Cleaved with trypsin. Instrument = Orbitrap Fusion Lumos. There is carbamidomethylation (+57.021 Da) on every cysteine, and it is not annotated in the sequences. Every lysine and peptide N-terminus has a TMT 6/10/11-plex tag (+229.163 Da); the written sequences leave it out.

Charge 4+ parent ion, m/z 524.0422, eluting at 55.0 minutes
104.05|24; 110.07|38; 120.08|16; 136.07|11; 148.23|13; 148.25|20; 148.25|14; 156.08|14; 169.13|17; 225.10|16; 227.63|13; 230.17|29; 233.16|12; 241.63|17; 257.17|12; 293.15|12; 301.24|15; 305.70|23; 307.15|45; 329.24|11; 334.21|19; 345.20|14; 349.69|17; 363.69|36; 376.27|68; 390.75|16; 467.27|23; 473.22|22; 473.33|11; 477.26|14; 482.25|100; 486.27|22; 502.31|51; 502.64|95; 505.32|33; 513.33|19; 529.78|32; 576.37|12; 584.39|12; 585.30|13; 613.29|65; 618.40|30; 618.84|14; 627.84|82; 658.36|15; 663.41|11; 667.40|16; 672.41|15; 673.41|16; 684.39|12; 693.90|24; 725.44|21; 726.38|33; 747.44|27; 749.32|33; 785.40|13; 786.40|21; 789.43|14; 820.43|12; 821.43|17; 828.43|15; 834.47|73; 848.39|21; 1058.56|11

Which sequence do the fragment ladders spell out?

At charge 4+, a precursor m/z of 524.0422 gives a neutral mass of 2092.140 Da.

y ladder, starting at 19.018 for water plus a proton, read from the C-terminus:
y1 376.27: +357.25 = K(+229.16)
y2 505.32: +129.05 = E
y3 618.40: +113.08 = L/I
y4 747.44: +129.04 = E
y5 834.47: +87.03 = S
y7 1058.56: +224.09 = a mass that would fit H + S
Intact peptide (MH+) less the final y ion: 1034.59 = a gap, not read here

The b-ion series, read from the N-terminus, with a start of 1.007 (one proton):
b1 345.20: +344.19 = D with the terminal +229.16
b2 482.25: +137.05 = H
b3 613.29: +131.04 = M
b4 726.38: +113.09 = L/I

Joining the ladders at b 726.38 and y 1058.56: 309.21 = a gap, not read here

Sequence with mass gaps: DHML<gap 309.21><gap 224.09>SELEK. Read L as L or I.

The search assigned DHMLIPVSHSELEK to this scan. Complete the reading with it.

Gap 309.21 -> IPV (309.205)
Gap 224.09 -> SH (224.091)
Whole peptide: calculated 2092.139 Da, measured 2092.140.

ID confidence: high
Peak identities:
y1: 376.27
y2: 505.32
y3: 618.40
y4: 747.44
y5: 834.47
y6^2: 486.27
y7: 1058.56
y7^2: 529.78
y9^2: 627.84
y10^2: 684.39
b1: 345.20
b2: 482.25
b2^2: 241.63
b3: 613.29
b3^2: 307.15
b4: 726.38
b4^2: 363.69
y6-H2O^2: 477.26
y9-H2O^2: 618.84
a3: 585.30
SH internal: 225.10
imm. M: 104.05
imm. H: 110.07
whole tag: 230.17